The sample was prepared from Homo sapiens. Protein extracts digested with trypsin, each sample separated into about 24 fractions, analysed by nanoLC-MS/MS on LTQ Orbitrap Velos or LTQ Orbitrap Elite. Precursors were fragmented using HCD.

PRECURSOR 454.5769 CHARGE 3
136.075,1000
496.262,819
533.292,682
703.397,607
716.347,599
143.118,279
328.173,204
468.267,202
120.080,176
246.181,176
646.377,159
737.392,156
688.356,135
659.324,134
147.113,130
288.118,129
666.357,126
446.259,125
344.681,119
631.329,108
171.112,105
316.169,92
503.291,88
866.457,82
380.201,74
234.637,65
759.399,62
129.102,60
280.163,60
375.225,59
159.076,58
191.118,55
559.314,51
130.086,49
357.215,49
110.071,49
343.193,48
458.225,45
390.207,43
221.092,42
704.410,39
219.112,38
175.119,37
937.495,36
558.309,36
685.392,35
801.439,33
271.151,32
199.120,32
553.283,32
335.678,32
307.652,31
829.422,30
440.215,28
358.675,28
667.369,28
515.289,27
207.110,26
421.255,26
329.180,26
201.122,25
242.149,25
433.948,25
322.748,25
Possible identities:
* NRGPAYGLSAEVK, 0.99
PTMs: none; Error: -0.8 ppm; Matched intensity: 78%; Bonds covered: 11 of 12; Taxon: Homo sapiens; Residues whose order the peaks leave open: N1-R2
Peak assignments:
- 147.11: y1
- 246.18: y2
- 375.23: y3
- 446.26: y4
- 533.29: y5
- 646.38: y6
- 703.40: y7
- 866.46: y8
- 937.50: y9
- 271.15: b2
- 328.17: b3
- 496.26: b5
- 659.32: b6
- 716.35: b7
- 358.68: b7++
- 829.42: b8
- 129.10: y1-H2O
- 130.09: y1-NH3
- 357.22: y3-H2O
- 685.39: y7-H2O
- 343.19: y7-H2O++
- 468.27: a5
- 631.33: a6
- 688.36: a7
- 801.44: a8
- 143.12: internal-GL-CO
- 159.08: internal-SA
- 171.11: internal-GL
- 201.12: internal-LS
- 221.09: internal-YG
- 288.12: internal-SAE
- 329.18: internal-GLSA
- 136.08: Y immonium